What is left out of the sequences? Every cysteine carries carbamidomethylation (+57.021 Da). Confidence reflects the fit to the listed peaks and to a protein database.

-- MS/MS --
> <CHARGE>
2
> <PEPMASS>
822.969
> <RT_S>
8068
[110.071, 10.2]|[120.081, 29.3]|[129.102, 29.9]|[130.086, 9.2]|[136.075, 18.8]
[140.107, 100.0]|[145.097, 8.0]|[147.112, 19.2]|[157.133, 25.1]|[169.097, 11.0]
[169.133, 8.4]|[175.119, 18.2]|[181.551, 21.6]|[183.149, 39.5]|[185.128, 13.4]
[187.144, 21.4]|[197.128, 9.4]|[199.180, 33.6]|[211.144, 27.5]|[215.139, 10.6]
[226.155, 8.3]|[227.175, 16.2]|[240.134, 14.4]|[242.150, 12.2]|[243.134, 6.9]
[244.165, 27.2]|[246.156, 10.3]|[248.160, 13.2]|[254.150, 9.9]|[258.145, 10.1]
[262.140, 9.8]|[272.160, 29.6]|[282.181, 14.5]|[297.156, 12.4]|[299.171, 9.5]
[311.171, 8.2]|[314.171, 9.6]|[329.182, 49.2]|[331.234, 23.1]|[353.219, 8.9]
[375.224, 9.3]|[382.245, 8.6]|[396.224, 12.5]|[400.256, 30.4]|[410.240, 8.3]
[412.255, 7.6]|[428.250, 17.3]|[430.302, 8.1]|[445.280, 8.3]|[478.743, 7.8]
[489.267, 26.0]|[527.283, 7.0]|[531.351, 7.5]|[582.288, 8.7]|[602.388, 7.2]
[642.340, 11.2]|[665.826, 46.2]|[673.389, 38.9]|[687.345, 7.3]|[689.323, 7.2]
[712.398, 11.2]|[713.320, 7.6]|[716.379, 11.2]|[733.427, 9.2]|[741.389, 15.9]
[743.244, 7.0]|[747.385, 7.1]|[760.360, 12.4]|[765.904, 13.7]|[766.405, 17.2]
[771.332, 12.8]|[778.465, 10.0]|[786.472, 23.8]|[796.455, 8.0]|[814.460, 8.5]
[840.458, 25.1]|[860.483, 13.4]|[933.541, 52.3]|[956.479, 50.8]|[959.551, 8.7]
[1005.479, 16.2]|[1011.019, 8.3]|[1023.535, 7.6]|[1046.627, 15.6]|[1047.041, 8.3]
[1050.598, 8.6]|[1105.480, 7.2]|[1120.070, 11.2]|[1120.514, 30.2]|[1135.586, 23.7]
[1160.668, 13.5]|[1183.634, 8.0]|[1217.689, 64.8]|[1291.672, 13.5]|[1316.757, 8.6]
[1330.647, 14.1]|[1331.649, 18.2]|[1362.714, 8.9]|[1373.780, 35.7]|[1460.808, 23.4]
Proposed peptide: K(+56.03)SGVGNIFIK(+56.03)NLDK
P(correct): 90%
PTMs: propionylation on K1 and propionylation on K10
Elemental formula: C75H125N19O22
Theoretical neutral mass: 1643.9247 Da
Backbone bonds with an ion: 13 of 13
Stretches of unproven order: none
Fragment matches: 120.081 is immonium F, 129.102 is y1-H2O, 130.086 is y1-NH3, 147.112 is y1, 157.133 is a1, 244.165 is a2, 254.150 is b2-H2O, 262.140 is y2, 272.160 is b2, 311.171 is b3-H2O, 329.182 is b3, 375.224 is y3, 400.256 is a4, 410.240 is b4-H2O, 412.255 is internal IK(+56.03)N, 428.250 is b4, 445.280 is internal FIK(+56.03), 489.267 is y4, 527.283 is internal K(+56.03)NLD, 582.288 is b6-NH3, 673.389 is y5, 712.398 is b7, 786.472 is y6, 814.460 is prec-NH3^2, 933.541 is y7, 1046.627 is y8, 1160.668 is y9, 1217.689 is y10, 1316.757 is y11, 1373.780 is y12, 1460.808 is y13

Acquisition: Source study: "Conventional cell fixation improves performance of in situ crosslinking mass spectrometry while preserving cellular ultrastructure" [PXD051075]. Species listed for the study: Escherichia coli and Homo sapiens. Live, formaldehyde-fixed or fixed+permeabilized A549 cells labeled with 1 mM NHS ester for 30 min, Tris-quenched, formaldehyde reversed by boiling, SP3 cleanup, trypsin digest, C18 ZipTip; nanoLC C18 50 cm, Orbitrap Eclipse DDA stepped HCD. Conditions of this sample: strain: A549; material: cells; treatment: 4% formaldehyde fixation; dose: 1 mM labeling reagent; time: 30 min labeling; medium: Ham's F-12K with 10% FBS. The sample was digested using trypsin. The fragmentation method was HCD, and the measurements were made on Orbitrap Eclipse.